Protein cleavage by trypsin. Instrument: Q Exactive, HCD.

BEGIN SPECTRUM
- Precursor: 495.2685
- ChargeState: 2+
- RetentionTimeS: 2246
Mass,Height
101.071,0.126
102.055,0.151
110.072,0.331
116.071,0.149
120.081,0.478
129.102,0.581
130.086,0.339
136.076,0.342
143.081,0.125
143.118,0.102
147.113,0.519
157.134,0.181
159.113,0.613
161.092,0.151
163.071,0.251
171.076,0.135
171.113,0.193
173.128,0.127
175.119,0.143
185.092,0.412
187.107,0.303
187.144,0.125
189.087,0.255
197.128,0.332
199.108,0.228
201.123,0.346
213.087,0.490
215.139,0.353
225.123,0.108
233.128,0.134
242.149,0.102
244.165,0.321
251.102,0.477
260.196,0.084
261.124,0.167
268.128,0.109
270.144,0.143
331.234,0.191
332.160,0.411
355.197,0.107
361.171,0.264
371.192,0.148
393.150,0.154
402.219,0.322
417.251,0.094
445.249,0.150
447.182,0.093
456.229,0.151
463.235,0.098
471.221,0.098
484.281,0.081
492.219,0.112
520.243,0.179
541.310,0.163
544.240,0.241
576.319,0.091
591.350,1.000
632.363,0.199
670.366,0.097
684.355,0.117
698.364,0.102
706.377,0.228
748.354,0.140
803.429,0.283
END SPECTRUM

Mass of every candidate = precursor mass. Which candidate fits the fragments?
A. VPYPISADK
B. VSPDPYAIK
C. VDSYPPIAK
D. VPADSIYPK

Answer: B
Matching the b and y ions to the spectrum gives 2 for A, 8 for B, 2 for C and 3 for D.

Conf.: confident, 99%
Peak identities:
129.102  y1-H2O
130.086  y1-NH3
136.076  immonium Y
147.113  y1
159.113  a2
187.107  b2
260.196  y2
331.234  y3
332.160  PYA internal
402.219  y7²⁺
544.240  PDPYA internal
591.350  y5
706.377  y6
803.429  y7